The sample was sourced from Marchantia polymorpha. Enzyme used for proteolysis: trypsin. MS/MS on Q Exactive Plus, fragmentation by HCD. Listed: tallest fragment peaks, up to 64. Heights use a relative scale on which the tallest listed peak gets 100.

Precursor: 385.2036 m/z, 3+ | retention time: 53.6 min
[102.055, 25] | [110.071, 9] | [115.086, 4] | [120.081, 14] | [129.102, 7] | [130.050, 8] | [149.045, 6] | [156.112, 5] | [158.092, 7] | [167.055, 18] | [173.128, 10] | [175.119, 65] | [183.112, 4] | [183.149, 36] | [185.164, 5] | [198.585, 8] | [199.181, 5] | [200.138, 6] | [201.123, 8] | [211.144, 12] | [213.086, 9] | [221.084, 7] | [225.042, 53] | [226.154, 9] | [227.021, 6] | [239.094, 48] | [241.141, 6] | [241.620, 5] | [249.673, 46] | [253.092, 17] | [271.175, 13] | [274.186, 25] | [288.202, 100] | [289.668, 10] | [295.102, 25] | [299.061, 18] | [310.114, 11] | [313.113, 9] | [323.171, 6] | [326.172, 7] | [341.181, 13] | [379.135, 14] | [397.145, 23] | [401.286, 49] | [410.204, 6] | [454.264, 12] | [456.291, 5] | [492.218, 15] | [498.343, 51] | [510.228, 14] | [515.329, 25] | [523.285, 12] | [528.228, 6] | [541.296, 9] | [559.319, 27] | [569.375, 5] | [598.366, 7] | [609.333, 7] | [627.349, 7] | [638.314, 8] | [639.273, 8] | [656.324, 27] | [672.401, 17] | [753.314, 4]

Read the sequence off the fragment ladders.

Converting the precursor at m/z 385.2036 (3+) to neutral mass gives 1152.589 Da.

Reading the y ions from the C-terminus, with water plus a proton (19.018) as the start:
y1 175.119: +156.101 = R
y2 288.202: +113.083 = L/I
y3 401.286: +113.084 = L/I
y4 515.329: +114.043 = N
Gap from the last y ion to MH+: 638.27 = residues not identified by this step

Here is the b series, read from the N-terminus and starting from a proton (1.007):
b2 253.092: +252.085 = perhaps D + H (order unknown)
b3 310.114: +57.022 = G
b4 397.145: +87.031 = S
b5 510.228: +113.083 = L/I
b6 639.273: +129.045 = E
b7 753.314: +114.041 = N
Delta (MH+ - H2O - last b): 382.27 = residues not identified by this step

Result: <gap 252.085>GSLENLLR, incomplete where a mass is shown. Each L may be isoleucine.

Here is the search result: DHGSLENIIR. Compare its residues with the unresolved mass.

252.085 = DH (calculated 252.086)
Whole peptide: calculated 1152.589 Da, measured 1152.589.

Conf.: 99%
Peak assignments:
m/z 102.055: immonium E
m/z 110.071: immonium H
m/z 158.092: y(1)-NH3
m/z 175.119: y(1)
m/z 253.092: b(2)
m/z 271.175: y(2)-NH3
m/z 288.202: y(2)
m/z 310.114: b(3)
m/z 379.135: b(4)-H2O
m/z 397.145: b(4)
m/z 401.286: y(3)
m/z 492.218: b(5)-H2O
m/z 510.228: b(5)
m/z 515.329: y(4)
m/z 627.349: y(5)-NH3
m/z 639.273: b(6)
m/z 753.314: b(7)
Probably co-isolated: KPDLSDPILR/3 at m/z 385.22, with b(2) 226.154, b(3) 341.181, b(4) 454.264, b(5) 541.296, b(6) 656.324